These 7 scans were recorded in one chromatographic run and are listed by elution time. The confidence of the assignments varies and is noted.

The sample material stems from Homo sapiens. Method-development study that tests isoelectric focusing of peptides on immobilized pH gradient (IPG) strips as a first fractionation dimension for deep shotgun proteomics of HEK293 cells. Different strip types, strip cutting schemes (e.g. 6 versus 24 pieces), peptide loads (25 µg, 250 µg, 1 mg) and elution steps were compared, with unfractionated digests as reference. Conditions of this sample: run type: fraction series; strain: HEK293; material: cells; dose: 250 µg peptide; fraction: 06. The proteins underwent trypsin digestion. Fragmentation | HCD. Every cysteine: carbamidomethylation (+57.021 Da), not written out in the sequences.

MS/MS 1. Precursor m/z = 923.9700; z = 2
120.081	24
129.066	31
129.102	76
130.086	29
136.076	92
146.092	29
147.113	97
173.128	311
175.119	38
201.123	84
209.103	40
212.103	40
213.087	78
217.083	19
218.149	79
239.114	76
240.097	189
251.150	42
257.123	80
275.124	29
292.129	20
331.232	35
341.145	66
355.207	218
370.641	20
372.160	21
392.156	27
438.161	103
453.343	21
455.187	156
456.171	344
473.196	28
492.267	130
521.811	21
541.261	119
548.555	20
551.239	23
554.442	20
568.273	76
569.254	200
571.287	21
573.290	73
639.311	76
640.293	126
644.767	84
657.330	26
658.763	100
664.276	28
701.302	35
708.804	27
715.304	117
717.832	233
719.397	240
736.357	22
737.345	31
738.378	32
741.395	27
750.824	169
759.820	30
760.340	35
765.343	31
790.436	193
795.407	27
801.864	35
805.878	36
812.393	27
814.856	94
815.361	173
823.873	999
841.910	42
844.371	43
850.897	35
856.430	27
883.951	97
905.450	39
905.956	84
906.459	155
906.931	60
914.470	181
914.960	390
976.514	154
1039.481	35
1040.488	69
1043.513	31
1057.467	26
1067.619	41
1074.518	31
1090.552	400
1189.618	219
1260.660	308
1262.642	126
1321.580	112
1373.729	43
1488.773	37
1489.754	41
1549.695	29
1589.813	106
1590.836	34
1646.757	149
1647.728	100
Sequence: QQTDIAVNWAGGLHHAK as its M+1 isotope [90%]
Calculated monoisotopic mass: 1844.9282 Da | From protein: Histone deacetylase 1 (HDAC1, Q13547) | Order not fixed by the main ion series: G11-L13
Ions assigned: 129.07: internal-AG | 129.10: y1-H2O+ | 130.09: y1-NH3+ | 147.11: y1+ | 201.12: y2-NH3+ | 209.10: internal-HA | 217.08: internal-TD | 218.15: y2+ | 239.11: b2-H2O+ | 240.10: b2-NH3+ | 251.15: internal-LH | 257.12: b2+ | 275.12: internal-HH | 341.15: b3-NH3+ | 355.21: y3+ | 455.19: b4-H2O+ | 456.17: b4-NH3+ | 473.20: b4+ | 492.27: y4+ | 568.27: b5-H2O+ | 569.25: b5-NH3+ | 639.31: b6-H2O+ | 640.29: b6-NH3+ | 657.33: b6+ | 719.40: y7+ | 738.38: b7-H2O+ | 790.44: y8+ | 795.41: y15++ | 841.91: b16-NH3++ | 914.47: parent-H2O++ | 914.96: parent-NH3++ | 976.51: y9+ | 1039.48: b9-NH3+ | 1040.49: b9-NH3+ 13C | 1090.55: y10+ | 1189.62: y11+ | 1260.66: y12+ | 1373.73: y13+ | 1488.77: y14+ | 1589.81: y15+

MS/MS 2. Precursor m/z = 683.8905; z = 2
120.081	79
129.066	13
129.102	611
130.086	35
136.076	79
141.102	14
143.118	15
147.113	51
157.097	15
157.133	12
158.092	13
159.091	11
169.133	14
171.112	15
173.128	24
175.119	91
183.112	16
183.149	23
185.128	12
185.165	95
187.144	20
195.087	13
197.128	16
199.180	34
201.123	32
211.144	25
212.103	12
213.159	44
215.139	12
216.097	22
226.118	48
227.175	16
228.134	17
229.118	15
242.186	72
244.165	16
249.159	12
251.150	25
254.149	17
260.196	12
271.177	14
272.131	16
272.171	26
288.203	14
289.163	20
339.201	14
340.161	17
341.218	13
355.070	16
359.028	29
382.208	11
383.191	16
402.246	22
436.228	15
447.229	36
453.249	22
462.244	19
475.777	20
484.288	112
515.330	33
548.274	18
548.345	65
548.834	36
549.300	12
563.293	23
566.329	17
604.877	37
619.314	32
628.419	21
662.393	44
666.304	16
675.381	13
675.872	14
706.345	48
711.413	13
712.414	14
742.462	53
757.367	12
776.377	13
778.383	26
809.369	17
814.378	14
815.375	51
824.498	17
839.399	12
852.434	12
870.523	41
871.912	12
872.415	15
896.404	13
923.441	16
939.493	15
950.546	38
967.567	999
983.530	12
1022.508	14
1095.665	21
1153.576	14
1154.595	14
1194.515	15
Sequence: [+43.0058]-DLKPQNLLINR [99%]
Calculated monoisotopic mass: 1365.7728 Da | From protein: Cyclin-dependent kinase 5 (CDK5, Q00535) | Order not fixed by the main ion series: none
Ions assigned: 158.09: y1-NH3+ | 175.12: y1+ | 199.18: internal-LL-CO | 226.12: internal-PQ | 227.18: internal-LL | 228.13: internal-NL | 242.19: internal-LK | 289.16: y2+ | 340.16: internal-PQN | 341.22: internal-NLL | 382.21: b3-H2O+ | 383.19: b3-NH3+ | 402.25: y3+ | 453.25: internal-PQNL | 475.78: y8-NH3++ | 484.29: y8++ | 515.33: y4+ | 566.33: internal-PQNLL | 604.88: y10++ | 628.42: y5+ | 675.38: parent-NH3++ | 742.46: y6+ | 870.52: y7+ | 950.55: y8-NH3+ | 967.57: y8+ | 1095.67: y9+

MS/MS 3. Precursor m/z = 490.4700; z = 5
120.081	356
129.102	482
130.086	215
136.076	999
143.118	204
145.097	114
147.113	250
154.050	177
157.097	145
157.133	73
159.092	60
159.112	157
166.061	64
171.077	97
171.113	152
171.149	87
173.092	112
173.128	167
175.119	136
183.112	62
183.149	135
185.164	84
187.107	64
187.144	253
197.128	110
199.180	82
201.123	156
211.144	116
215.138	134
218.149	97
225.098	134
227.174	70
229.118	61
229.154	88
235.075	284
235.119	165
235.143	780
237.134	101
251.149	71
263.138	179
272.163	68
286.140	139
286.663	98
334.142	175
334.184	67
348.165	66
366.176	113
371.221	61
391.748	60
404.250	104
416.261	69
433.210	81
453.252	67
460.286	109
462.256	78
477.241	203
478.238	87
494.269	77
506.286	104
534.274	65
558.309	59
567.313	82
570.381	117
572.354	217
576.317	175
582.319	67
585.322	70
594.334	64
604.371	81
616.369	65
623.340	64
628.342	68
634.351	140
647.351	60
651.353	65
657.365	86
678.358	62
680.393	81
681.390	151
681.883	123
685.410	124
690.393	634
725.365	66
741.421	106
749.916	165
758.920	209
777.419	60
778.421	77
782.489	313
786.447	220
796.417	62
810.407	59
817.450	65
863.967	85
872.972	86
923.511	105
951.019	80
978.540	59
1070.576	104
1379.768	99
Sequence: YVATLGVEVHPLVFHTN[+0.9840]RGPIK [99%]
Calculated monoisotopic mass: 2447.3325 Da | From protein: GTP-binding nuclear protein Ran (RAN, P62826) | Order not fixed by the main ion series: Y1-V2, A3-L5, G6-V7, E8-V9, P11-L12, R18-I21
Ions assigned: 120.08: F immonium | 129.10: y1-H2O+ | 130.09: y1-NH3+ | 136.08: Y immonium | 143.12: internal-VA-CO | 145.10: internal-AT-CO | 147.11: y1+ | 157.10: internal-GV | 171.11: internal-VA | 173.09: internal-AT | 183.15: internal-PL-CO | 187.14: internal-TL-CO | 197.13: internal-TL-H2O | 201.12: internal-VE-CO | 211.14: internal-PL | 215.14: internal-TL | 229.12: internal-VE | 235.12: internal-HP | 235.14: a2+ | 237.13: internal-VH | 263.14: b2+ | 286.14: internal-GVE | 348.17: internal-EVH-H2O | 366.18: internal-EVH | 453.25: y8-H2O++ | 462.26: y8++ | 506.29: y13+++ | 570.38: y5+ | 576.32: y10-H2O++ | 582.32: y15+++ | 585.32: y10++ | 634.35: y17+++ | 681.39: y12-H2O++ | 681.88: y12-NH3++ | 685.41: y6+ | 690.39: y12++ | 749.92: y13-H2O++ | 758.92: y13++ | 786.45: y7+ | 863.97: y15-H2O++ | 872.97: y15++ | 923.51: y8+ | 951.02: y17++ | 1070.58: y9+ | 1379.77: y12+

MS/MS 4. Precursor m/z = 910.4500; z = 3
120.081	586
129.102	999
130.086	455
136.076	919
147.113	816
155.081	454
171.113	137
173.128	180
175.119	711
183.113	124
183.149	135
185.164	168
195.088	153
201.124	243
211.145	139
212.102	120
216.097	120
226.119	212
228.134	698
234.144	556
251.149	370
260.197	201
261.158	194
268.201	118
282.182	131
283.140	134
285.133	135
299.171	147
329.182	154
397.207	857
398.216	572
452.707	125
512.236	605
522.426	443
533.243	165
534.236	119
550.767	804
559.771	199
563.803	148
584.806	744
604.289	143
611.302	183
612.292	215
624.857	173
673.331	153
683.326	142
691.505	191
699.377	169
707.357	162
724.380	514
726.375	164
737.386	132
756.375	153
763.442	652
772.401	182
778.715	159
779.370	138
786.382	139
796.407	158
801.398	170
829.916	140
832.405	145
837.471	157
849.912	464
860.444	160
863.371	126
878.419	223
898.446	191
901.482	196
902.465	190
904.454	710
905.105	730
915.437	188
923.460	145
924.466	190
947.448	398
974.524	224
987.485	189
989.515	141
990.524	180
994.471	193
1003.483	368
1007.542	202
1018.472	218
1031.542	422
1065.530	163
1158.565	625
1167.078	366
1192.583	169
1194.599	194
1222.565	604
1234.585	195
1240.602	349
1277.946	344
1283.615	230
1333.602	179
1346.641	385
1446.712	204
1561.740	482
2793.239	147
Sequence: DRFNHFSLTLNTN[+0.9840]HGHILVDYSK [90%] / DRFNHFSLTLN[+0.9840]TNHGHILVDYSK [5%]
Too few site-determining ions to place the modification firmly.
Calculated monoisotopic mass: 2728.3358 Da | From protein: Glucose-6-phosphate isomerase (GPI, P06744) | Order not fixed by the main ion series: D1-N4, H5-S7, L8-T9, L10-N11
Ions assigned for the leading candidate: 120.08: F immonium | 129.10: y1-H2O+ | 130.09: y1-NH3+ | 136.08: Y immonium | 147.11: y1+ | 173.13: internal-SL-CO | 183.11: internal-SL-H2O | 195.09: internal-HG | 201.12: internal-SL | 216.10: internal-NT | 228.13: internal-LN | 234.14: y2+ | 251.15: internal-HI | 285.13: internal-HF | 329.18: internal-TLN | 397.21: y3+ | 452.71: b7++ | 512.24: y4+ | 533.24: b4+ | 550.77: b9-H2O++ | 559.77: b9++ | 584.81: y10++ | 611.30: y5+ | 673.33: b11++ | 707.36: y6-NH3+ | 724.38: y6+ | 837.47: y7+ | 849.91: b14++ | 878.42: b15++ | 904.45: parent-H2O+++ | 974.52: y8+ | 994.47: b17-H2O++ | 1003.48: b17++ | 1031.54: y9+ | 1158.57: b20-NH3++ | 1167.08: b20++ | 1283.62: y11+ | 1446.71: b12+ | 1561.74: b13+

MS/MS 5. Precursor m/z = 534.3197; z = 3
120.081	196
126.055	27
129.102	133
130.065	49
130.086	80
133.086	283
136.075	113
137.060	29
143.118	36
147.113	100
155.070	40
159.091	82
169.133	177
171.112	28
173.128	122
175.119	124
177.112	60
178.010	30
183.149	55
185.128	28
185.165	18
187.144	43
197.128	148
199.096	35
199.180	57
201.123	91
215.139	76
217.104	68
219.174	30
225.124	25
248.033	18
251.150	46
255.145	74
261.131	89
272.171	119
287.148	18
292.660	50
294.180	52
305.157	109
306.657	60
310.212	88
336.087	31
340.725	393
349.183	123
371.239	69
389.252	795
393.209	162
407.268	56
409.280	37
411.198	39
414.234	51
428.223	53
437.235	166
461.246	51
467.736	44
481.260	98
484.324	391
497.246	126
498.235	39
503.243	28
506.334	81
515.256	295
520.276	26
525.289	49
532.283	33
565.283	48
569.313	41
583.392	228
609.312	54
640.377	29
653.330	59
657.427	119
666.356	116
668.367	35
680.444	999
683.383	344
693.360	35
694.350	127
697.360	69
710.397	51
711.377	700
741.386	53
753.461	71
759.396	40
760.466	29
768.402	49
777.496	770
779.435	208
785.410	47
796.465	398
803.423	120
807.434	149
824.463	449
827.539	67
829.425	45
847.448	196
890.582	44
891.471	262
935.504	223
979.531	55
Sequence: [+43.0058]-RVESPVLPPVLVPR [99%]
Calculated monoisotopic mass: 1599.9461 Da | Order not fixed by the main ion series: R1-E3
Ions assigned: 169.13: internal-PV-CO | 175.12: y1+ | 197.13: internal-PV | 255.15: y2-NH3+ | 272.17: y2+ | 294.18: internal-PPV | 306.66: b5++ | 310.21: internal-PVL | 340.73: y6++ | 371.24: y3+ | 389.25: y7++ | 407.27: internal-PVLP | 409.28: internal-PVLV | 411.20: b3-NH3+ | 428.22: b3+ | 484.32: y4+ | 497.25: b4-H2O+ | 498.24: b4-NH3+ | 506.33: internal-PPVLV | 515.26: b4+ | 583.39: y5+ | 680.44: y6+ | 683.38: a6+ | 693.36: b6-H2O+ | 694.35: b6-NH3+ | 711.38: b6+ | 760.47: y7-NH3+ | 777.50: y7+ | 796.47: a7+ | 807.43: b7-NH3+ | 824.46: b7+ | 890.58: y8+

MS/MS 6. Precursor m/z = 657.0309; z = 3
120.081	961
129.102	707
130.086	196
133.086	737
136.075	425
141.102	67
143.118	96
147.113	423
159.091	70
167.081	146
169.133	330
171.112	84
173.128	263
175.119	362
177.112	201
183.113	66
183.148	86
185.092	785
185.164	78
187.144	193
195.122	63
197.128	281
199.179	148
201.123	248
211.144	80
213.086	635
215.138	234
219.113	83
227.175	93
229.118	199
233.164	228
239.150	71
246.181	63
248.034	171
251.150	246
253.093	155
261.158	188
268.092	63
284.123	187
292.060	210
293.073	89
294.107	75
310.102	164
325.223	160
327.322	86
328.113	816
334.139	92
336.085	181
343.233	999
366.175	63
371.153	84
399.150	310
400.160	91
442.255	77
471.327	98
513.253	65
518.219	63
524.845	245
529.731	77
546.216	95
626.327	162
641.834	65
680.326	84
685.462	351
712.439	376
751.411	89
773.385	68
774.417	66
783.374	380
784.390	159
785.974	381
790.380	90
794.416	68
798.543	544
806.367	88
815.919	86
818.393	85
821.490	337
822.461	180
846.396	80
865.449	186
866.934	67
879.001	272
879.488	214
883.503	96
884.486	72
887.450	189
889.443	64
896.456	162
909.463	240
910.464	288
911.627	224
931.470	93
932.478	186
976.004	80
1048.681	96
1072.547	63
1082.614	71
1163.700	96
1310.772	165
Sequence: DPN[+0.9840]AFLFDHLLTLKPVK [99%]
Calculated monoisotopic mass: 1968.0720 Da | From protein: Eukaryotic translation initiation factor 3 subunit M (EIF3M, Q7L2H7) | Order not fixed by the main ion series: D1-P2, T12-L13
Ions assigned: 120.08: F immonium | 129.10: y1-H2O+ | 130.09: y1-NH3+ | 147.11: y1+ | 169.13: internal-PV-CO | 185.09: a2+ | 187.14: internal-LT-CO | 197.13: internal-PV | 199.18: internal-LL-CO | 213.09: b2+ | 215.14: internal-LT | 219.11: internal-AF | 227.18: internal-LL | 233.16: internal-FL-CO | 246.18: y2+ | 251.15: internal-HL | 253.09: internal-DH | 261.16: internal-FL | 284.12: internal-PN[+0.9840]A | 310.10: b3-H2O+ | 325.22: y3-H2O+ | 328.11: b3+ | 334.14: internal-N[+0.9840]AF | 343.23: y3+ | 366.18: internal-DHL | 371.15: a4+ | 399.15: b4+ | 400.16: internal-FDH | 471.33: y4+ | 518.22: a5+ | 524.85: y9++ | 529.73: b9++ | 546.22: b5+ | 685.46: y6+ | 712.44: y12++ | 785.97: y13++ | 798.54: y7+ | 806.37: b7+ | 821.49: y14++ | 879.00: y15++ | 911.63: y8+ | 1048.68: y9+ | 1163.70: y10+ | 1310.77: y11+

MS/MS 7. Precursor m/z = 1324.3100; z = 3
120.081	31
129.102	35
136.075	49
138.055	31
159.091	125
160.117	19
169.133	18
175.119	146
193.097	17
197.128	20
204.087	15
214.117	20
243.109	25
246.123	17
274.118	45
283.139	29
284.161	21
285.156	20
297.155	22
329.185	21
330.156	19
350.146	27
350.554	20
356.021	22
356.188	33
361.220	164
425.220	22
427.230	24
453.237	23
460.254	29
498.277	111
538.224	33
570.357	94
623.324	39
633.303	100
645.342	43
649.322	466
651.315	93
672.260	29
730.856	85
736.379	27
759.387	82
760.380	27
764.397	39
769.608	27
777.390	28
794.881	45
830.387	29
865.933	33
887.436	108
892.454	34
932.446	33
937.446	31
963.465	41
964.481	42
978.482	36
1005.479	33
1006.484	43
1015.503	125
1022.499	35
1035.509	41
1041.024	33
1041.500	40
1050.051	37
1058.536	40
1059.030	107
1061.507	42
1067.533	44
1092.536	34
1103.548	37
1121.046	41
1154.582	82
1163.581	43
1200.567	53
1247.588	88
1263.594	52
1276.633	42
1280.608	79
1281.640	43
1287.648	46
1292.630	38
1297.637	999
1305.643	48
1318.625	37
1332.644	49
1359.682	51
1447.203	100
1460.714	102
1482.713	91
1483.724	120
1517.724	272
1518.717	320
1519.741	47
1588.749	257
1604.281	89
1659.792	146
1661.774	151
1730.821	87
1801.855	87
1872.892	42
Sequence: LTSWYLNQAGGDLGHLASAAAAAAAAGYPGQQQNFHSVR as its M+1 isotope [40%] / LTSWYLN[+0.9840]QAGGDLGHLASAAAAAAAAGYPGQQQNFHSVR [25%] / LTSWYLNQ[+0.9840]AGGDLGHLASAAAAAAAAGYPGQQQNFHSVR [25%]
From protein: Forkhead box protein C1 (FOXC1, Q12948)
Ions assigned for the leading candidate: 120.08: F immonium | 136.08: Y immonium | 159.09: W immonium | 175.12: y1+ | 197.13: b2-H2O+ | 214.12: internal-AAA | 243.11: internal-NQ | 246.12: internal-SW-CO | 274.12: internal-SW | 283.14: internal-PGQ | 284.16: b3-H2O+ | 285.16: internal-AAAA | 350.15: internal-WY | 361.22: y3+ | 427.23: internal-LNQA | 498.28: y4+ | 538.22: internal-TSWY | 633.30: b5-H2O+ | 645.34: y5+ | 649.32: y11++ | 651.32: b5+ | 730.86: y12++ | 759.39: y6+ | 764.40: b6+ | 794.88: y14++ | 830.39: y15++ | 865.93: y16++ | 887.44: y7+ | 963.47: y19-H2O++ | 978.48: b19++ | 1005.48: b20-NH3++ | 1006.48: b8+ | 1015.50: y8+ | 1041.02: b21-NH3++ | 1200.57: y10+ | 1280.61: y11-NH3+ | 1297.64: y11+ | 1447.20: y30++ | 1460.71: y12+ | 1482.71: y31++ | 1517.72: y13+ | 1518.72: y13+ 13C | 1588.75: y14+ | 1659.79: y15+ | 1730.82: y16+ | 1801.86: y17+ | 1872.89: y18+